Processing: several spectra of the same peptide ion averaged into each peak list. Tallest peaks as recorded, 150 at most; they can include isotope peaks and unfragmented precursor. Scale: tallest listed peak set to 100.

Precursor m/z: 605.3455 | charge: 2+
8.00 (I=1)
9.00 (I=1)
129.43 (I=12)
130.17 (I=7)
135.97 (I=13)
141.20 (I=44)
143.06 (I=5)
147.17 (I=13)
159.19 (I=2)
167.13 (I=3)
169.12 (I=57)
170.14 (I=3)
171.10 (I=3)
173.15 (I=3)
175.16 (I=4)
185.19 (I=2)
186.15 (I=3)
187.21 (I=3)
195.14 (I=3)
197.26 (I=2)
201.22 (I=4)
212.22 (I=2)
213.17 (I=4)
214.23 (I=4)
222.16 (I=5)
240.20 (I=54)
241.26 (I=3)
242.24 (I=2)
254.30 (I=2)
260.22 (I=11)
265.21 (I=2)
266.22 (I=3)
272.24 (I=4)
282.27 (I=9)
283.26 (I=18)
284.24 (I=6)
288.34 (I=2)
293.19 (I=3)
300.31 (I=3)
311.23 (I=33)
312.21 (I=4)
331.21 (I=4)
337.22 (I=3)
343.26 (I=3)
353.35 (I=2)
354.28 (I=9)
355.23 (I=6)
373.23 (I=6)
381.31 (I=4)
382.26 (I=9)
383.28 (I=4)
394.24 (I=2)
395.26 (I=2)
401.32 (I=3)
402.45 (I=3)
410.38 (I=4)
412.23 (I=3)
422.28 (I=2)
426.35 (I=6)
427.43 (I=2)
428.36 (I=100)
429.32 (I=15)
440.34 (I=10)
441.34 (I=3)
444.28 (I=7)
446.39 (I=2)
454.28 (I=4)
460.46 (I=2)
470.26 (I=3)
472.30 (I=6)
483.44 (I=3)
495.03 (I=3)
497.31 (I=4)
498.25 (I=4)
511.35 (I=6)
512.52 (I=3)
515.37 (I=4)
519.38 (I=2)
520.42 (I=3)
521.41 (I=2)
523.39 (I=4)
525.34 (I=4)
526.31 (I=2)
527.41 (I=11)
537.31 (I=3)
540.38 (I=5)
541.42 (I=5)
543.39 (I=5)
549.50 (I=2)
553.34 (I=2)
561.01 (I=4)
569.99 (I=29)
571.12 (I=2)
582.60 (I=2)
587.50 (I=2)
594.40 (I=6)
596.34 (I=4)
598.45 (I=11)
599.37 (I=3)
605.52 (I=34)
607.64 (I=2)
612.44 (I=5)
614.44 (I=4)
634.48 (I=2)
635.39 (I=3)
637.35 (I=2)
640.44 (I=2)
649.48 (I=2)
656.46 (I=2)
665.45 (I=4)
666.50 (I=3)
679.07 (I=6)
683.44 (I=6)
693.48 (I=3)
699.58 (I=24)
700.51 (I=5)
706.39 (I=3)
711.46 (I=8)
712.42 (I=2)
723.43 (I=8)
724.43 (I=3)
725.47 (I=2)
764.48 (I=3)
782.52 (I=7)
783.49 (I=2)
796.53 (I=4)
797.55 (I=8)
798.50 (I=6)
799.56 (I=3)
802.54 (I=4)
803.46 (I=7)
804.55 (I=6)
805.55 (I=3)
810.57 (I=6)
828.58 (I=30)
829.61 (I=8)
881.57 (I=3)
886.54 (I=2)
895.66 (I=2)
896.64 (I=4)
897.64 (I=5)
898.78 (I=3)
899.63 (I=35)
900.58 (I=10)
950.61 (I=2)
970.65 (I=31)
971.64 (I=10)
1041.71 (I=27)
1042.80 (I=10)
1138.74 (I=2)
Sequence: APAAAETAVPAIK, probability 0.99
Molecular formula: C54H92N14O17
Share of listed intensity explained: 62%
Residues the ladder does not order: none
Assigned peaks: 130.17 -> y1-NH3 | 141.20 -> a2 | 147.17 -> y1 | 169.12 -> b2 | 212.22 -> a3 | 222.16 -> b3-H2O | 240.20 -> b3 | 260.22 -> y2 | 283.26 -> a4 | 293.19 -> b4-H2O | 311.23 -> b4 | 331.21 -> y3 | 354.28 -> a5 | 382.26 -> b5 | 410.38 -> y4-H2O | 428.36 -> y4 | 429.32 -> y4 isotope | 511.35 -> b6 | 512.52 -> b6 isotope | 527.41 -> y5 | 569.99 -> y12 2+ | 594.40 -> b7-H2O | 598.45 -> y6 | 599.37 -> y6 isotope | 612.44 -> b7 | 665.45 -> b8-H2O | 683.44 -> b8 | 699.58 -> y7 | 700.51 -> y7 isotope | 764.48 -> b9-H2O | 782.52 -> b9 | 783.49 -> b9 isotope | 810.57 -> y8-H2O | 828.58 -> y8 | 829.61 -> y8 isotope | 881.57 -> y9-H2O | 899.63 -> y9 | 900.58 -> y9 isotope | 950.61 -> b11 | 970.65 -> y10 | 971.64 -> y10 isotope | 1041.71 -> y11 | 1042.80 -> y11 isotope | 1138.74 -> y12

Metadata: Organism(s): Zea mays. MS/MS fragmentation: HCD. Fragments were measured at unit resolution, so match them within 0.5 m/z.